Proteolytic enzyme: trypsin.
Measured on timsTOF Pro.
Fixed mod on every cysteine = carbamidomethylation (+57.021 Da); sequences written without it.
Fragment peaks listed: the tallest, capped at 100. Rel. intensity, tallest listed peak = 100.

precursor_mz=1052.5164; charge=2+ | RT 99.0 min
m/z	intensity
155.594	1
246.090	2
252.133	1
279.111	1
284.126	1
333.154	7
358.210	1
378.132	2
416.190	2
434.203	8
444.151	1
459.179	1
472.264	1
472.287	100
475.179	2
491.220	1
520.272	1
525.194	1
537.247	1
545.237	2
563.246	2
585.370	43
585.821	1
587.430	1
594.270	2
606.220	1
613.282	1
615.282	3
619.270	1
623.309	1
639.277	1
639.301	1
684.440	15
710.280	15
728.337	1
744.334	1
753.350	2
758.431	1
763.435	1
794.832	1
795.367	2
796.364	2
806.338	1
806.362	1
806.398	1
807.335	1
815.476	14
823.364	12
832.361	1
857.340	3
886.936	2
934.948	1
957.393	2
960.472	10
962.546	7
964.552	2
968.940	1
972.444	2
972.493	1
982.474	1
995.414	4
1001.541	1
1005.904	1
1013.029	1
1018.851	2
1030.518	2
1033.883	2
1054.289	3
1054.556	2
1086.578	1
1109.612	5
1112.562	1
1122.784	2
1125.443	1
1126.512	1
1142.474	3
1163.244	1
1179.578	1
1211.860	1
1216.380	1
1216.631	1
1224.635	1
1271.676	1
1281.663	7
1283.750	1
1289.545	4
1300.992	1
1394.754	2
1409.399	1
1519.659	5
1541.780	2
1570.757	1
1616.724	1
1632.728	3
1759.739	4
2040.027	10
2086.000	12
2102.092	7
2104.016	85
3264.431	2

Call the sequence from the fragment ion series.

The precursor ion (m/z 1052.5164, charge 2+) has a neutral mass of 2103.018 Da.

The y ladder begins at 19.018 (water plus a proton) and is read from the C-terminus:
y? 472.287: +453.269 = residues left unassigned
y? 585.370: +113.083 = L/I
y? 684.440: +99.070 = V
y? 815.476: +131.036 = M
y? 962.546: +147.070 = F
y? 1109.612: +147.066 = F
y? 1224.635: +115.023 = D
y? 1281.663: +57.028 = G
y? 1394.754: +113.091 = L/I
y? 1541.780: +147.026 = M(+15.99)
Last y ion to whole peptide (MH+): 562.25 = residues left unassigned

The b ions, taken from the N-terminus, build up from a proton (1.007):
b? 333.154: +332.147 = residues left unassigned
b? 434.203: +101.049 = T
b? 563.246: +129.043 = E
b? 710.280: +147.034 = M(+15.99)
b? 823.364: +113.084 = L/I
b? 995.414: +172.050 = possibly D + G
b? 1142.474: +147.060 = F
b? 1289.545: +147.071 = F
b? 1519.659: +230.114 = possibly M + V
b? 1632.728: +113.069 = L/I
Last b ion to MH+ minus water: 453.29 = residues left unassigned

Combined: <332.147>TEM(ox)LGDFFMVL<453.269>. These steps give only the mass of each gap. L = Leu or Ile.

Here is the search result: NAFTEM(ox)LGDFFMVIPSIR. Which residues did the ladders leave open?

Gap 332.147 -> NAF (332.148)
Gap 453.269 -> PSIR (453.270)
Whole peptide: calculated 2103.017 Da, measured 2103.018.

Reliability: near certain
Peak labels: 333.154 [b3], 358.210 [y3-NH3], 378.132 [internal TEM(ox)], 416.190 [b4-H2O], 434.203 [b4], 472.287 [y4], 545.237 [b5-H2O], 563.246 [b5], 585.370 [y5], 684.440 [y6], 710.280 [b6], 795.367 [a7], 806.338 [b7-NH3], 815.476 [y7], 823.364 [b7], 962.546 [y8], 995.414 [b9], 1109.612 [y9], 1125.443 [b10-NH3], 1142.474 [b10], 1224.635 [y10], 1281.663 [y11], 1289.545 [b11], 1394.754 [y12], 1519.659 [b13], 1541.780 [y13], 1632.728 [b14], 2104.016 [parent]